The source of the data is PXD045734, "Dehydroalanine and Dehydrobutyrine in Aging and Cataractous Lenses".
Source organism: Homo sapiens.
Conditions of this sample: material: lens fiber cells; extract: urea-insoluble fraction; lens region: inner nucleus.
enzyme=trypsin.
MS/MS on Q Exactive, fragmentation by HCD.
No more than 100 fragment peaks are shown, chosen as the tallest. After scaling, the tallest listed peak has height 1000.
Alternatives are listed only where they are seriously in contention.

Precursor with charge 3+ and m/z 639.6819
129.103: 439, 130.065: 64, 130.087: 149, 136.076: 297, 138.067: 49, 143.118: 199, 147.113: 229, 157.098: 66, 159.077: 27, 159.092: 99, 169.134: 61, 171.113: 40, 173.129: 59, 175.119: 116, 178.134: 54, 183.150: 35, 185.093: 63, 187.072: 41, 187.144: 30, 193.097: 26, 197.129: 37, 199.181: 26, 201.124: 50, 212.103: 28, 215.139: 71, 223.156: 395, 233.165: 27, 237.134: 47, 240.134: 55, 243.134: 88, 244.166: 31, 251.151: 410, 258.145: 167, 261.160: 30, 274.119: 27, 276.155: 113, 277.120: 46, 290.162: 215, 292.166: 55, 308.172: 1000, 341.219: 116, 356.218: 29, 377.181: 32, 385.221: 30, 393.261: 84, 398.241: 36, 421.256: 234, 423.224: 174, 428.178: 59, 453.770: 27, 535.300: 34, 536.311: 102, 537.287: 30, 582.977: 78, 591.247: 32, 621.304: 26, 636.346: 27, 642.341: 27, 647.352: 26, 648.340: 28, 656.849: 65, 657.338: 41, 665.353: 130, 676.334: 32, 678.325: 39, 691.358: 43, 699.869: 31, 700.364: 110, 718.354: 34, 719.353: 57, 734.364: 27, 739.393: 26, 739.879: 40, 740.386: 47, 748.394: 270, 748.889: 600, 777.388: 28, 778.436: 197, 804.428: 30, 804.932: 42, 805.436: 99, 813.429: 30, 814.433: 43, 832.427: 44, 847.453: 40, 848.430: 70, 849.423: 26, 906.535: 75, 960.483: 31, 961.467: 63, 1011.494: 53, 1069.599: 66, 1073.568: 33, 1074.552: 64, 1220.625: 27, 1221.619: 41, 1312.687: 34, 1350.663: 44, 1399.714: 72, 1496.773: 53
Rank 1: AVHLPSGGQ(+0.98)YKIQ(+0.98)IFEK
Confidence: 95%
Mods: deamidation on Q9 and deamidation on Q13
Calculated mass: 1916.0044 Da
Error: +10.2 ppm
Cleavages seen: 13 of 16
Protein's organism: Homo sapiens
Observed mass: 1916.024 Da
Assignments:
129.103: y1-H2O
130.087: y1-NH3
136.076: immonium Y
143.118: a2
147.113: y1
157.098: internal-PS-CO
159.077: internal-GQ(+0.98)-CO
171.113: b2
185.093: internal-PS
187.072: internal-GQ(+0.98)
215.139: internal-IQ(+0.98)-CO
223.156: internal-HL-CO
233.165: internal-IF-CO
237.134: internal-VH
243.134: internal-IQ(+0.98)
251.151: internal-HL
258.145: y2-H2O
261.160: internal-IF
276.155: y2
277.120: internal-FE
290.162: b3-H2O
292.166: internal-YK
308.172: b3
356.218: internal-IQ(+0.98)I
393.261: a4
421.256: b4
423.224: y3
428.178: internal-PSGGQ(+0.98)
453.770: y7^2
535.300: y8^2
536.311: y4
537.287: y14^3
582.977: y15^3
591.247: internal-PSGGQ(+0.98)Y
647.352: y5-H2O
648.340: y11-NH3^2
656.849: y11^2
665.353: y5
691.358: b13^2
700.364: y12^2
739.393: b14-NH3^2
739.879: y13-H2O^2
740.386: y13-NH3^2
748.889: y13^2
778.436: y6
805.436: y14^2
848.430: b9
906.535: y7
1011.494: b10
1069.599: y8
1312.687: y11
1399.714: y12
1496.773: y13